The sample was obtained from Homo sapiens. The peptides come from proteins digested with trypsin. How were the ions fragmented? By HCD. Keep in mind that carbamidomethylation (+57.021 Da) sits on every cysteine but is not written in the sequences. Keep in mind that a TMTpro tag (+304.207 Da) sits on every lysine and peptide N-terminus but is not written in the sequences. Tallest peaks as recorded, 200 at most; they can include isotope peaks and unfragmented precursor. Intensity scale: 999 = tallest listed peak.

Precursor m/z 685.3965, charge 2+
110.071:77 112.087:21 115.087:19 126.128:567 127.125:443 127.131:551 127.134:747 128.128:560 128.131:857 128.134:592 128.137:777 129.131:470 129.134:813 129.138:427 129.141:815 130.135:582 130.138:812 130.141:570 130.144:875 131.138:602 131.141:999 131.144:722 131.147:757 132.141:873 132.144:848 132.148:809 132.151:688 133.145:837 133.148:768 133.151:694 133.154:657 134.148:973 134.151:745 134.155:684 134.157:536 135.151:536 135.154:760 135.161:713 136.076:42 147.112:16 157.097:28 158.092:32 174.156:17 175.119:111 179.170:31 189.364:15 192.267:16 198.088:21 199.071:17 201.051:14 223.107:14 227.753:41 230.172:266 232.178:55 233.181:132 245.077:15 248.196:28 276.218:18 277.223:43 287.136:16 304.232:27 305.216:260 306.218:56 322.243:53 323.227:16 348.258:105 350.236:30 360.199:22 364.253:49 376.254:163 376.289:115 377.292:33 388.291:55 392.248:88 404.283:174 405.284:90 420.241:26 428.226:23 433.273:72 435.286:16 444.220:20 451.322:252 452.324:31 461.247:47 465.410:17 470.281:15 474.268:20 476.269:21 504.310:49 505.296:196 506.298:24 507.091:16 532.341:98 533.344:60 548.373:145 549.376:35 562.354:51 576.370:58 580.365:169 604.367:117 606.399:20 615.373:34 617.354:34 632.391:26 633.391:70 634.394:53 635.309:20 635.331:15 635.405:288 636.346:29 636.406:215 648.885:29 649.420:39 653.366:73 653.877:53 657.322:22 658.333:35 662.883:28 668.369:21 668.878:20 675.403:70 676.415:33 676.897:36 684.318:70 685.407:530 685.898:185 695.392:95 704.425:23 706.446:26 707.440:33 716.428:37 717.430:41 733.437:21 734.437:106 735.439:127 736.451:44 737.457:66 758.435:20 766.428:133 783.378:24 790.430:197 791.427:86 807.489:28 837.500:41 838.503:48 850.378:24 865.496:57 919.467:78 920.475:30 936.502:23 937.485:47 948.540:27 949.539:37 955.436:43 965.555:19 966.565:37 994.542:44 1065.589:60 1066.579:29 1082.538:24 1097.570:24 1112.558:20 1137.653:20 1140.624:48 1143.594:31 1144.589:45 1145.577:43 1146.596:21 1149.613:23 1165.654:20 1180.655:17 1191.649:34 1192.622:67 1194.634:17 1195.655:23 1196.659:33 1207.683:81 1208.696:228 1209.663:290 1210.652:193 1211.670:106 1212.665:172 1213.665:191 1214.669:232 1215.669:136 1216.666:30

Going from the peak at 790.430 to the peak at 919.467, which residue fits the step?
They sit 129.037 apart, and that matches glutamate (E) (residue mass 129.043).

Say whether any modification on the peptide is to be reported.
None to report.

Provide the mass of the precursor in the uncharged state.
M = (m/z − 1.00728) × 2 = 1368.778 Da.

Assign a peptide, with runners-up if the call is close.
1. AEVADEK (confidence 99%)

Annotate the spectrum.
tag reporter at 126.128; tag reporter at 127.125; tag reporter at 127.131; tag reporter at 127.134; tag reporter at 128.128; tag reporter at 128.131; tag reporter at 128.134; tag reporter at 128.137; tag reporter at 129.131; tag reporter at 129.134; tag reporter at 129.138; tag reporter at 129.141; tag reporter at 130.135; tag reporter at 130.138; tag reporter at 130.141; tag reporter at 130.144; tag reporter at 131.138; tag reporter at 131.141; tag reporter at 131.144; tag reporter at 131.147; tag reporter at 132.141; tag reporter at 132.144; tag reporter at 132.148; tag reporter at 132.151; tag reporter at 133.145; tag reporter at 133.148; tag reporter at 133.151; tag reporter at 133.154; tag reporter at 134.148; tag reporter at 134.151; tag reporter at 134.155; tag reporter at 134.157; tag reporter at 135.151; tag reporter at 135.154; tag reporter at 135.161; cleaved tag at 305.216; cleaved tag M+1 at 306.218; a1 at 348.258; b1 at 376.254; y1 at 451.322; y1 M+1 at 452.324; b2 at 505.296; b2 M+1 at 506.298; y2-H2O at 562.354; a3 at 576.370; y2 at 580.365; b3 at 604.367; b4 at 675.403; y3 at 695.392; y4 at 766.428; b5 at 790.430; b5 M+1 at 791.427; y5 at 865.496; b6 at 919.467; b6 M+1 at 920.475; y6 at 994.542